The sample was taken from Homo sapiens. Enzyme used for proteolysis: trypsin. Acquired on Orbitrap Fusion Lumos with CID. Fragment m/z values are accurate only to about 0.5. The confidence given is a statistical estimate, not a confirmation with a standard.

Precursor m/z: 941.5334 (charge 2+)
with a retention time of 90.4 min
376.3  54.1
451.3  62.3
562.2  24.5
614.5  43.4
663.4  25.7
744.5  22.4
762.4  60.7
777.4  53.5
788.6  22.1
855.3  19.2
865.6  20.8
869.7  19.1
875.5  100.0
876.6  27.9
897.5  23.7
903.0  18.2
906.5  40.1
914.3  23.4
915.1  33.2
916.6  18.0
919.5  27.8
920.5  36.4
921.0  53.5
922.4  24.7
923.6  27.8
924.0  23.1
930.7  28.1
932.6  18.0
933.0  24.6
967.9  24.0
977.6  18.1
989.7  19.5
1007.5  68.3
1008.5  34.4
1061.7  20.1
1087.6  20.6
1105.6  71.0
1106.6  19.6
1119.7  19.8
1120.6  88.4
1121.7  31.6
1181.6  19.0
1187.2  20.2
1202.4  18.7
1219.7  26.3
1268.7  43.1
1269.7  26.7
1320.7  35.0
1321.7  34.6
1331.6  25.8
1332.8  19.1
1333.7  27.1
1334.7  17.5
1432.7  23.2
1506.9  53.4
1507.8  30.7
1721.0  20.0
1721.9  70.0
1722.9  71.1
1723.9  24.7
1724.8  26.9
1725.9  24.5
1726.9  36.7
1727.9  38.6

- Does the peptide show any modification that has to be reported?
  Yes; a TMTpro tag on the N-terminus and a TMTpro tag on K10.

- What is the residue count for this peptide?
  The peptide has 10 residues.

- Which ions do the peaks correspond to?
  376.3 (b1), 451.3 (y1), 562.2 (b2), 614.5 (y2), 663.4 (b3), 744.5 (b4-H2O), 762.4 (b4), 777.4 (y3), 875.5 (b5), 876.6 (b5 13C), 906.5 (y4), 932.6 (prec-H2O++), 1007.5 (y5), 1008.5 (y5 13C), 1087.6 (b7-H2O), 1105.6 (b7), 1106.6 (b7 13C), 1120.6 (y6), 1121.7 (y6 13C), 1219.7 (y7), 1268.7 (b8), 1269.7 (b8 13C), 1320.7 (y8), 1321.7 (y8 13C), 1506.9 (y9), 1507.8 (y9 13C)

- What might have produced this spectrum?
  - [TMTpro]-AWTVLTEYYK[TMTpro] (confidence 0.99)

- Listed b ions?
  b1, b2, b3, b4, b5, b7 and b8.

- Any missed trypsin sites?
  The peptide contains none.

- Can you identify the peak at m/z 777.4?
  m/z 777.4 is assigned as y3, that is, the last 3 residues (YYK), charge 1+.